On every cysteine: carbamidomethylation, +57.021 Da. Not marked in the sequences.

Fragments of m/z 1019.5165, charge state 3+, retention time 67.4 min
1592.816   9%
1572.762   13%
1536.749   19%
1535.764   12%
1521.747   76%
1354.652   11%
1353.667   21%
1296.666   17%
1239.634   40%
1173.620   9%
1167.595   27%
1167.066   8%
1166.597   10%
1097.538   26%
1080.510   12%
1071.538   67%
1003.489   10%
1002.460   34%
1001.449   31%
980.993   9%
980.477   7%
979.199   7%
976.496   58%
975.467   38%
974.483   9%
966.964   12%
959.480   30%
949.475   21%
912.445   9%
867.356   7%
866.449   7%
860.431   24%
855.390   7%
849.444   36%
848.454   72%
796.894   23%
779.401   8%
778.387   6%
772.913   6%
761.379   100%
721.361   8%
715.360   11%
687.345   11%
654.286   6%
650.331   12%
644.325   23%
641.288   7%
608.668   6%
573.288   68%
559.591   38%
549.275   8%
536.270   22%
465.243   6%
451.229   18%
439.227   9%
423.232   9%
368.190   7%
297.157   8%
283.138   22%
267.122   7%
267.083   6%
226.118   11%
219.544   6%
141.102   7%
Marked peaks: 573.288 is y5 | 644.325 is y6 +A | 715.360 is y7 +A | 974.483 is y10 +STA | 1071.538 is y11 +P | 536.270 is y11++ | 1239.634 is y13 +PA | 1296.666 is y14 +G | 1353.667 is y15 +G | 1521.747 is y17 +PA | 761.379 is y17++ | 1592.816 is y18 +A | 796.894 is y18++ | 980.477 is y23++ | 687.345 is b6 | 1097.538 is b12 | 1535.764 is b18 | 855.390 is b9-NH3 | 1080.510 is b12-NH3 | 226.118 is int(GPA) | 283.138 is int(AGGP) | 297.157 is int(PAAG) | 368.190 is int(PAAGA) | 439.227 is int(PAAGAA) | 451.229 is int(PAGGPA) | 465.243 is int(PAPAAG)
Candidates, best first:
1) SLICNVGAGGPAPAAGAAPAGGPAPSTAAAPAEEK [highly likely]
PTMs: only the fixed ones
Precursor mass error: +8.0 ppm
Measured neutral mass: 3055.528 Da

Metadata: Sample from Homo sapiens. Recorded for this sample: strain: NB4; material: cells; medium: RPMI-1640; method: label-free nanoLC-MS/MS, Q Exactive, Top10 HCD. Fragmentation used: HCD.